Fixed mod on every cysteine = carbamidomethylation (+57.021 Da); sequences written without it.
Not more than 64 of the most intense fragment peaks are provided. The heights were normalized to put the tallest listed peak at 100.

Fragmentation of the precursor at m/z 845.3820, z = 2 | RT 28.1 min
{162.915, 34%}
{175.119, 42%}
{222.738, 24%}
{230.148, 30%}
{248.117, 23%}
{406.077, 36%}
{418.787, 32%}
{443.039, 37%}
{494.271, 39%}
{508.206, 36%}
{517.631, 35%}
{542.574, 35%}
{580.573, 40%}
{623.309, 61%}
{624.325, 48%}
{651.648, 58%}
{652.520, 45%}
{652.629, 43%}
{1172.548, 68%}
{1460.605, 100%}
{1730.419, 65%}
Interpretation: TKECTFNADEGYVR (90%)
Calculated mass: 1688.7464 Da
Precursor mass error: +1.8 ppm
Share of listed intensity explained: 29%
Bonds covered: 4 of 13
Measured neutral mass: 1688.749 Da
Fragment annotation:
175.119 → y1
230.148 → b2
494.271 → y4
623.309 → y5
1460.605 → y12

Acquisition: Sample details: organism: Carassius carassius. Digestion enzyme: trypsin. Tandem mass spectra were obtained on Q Exactive.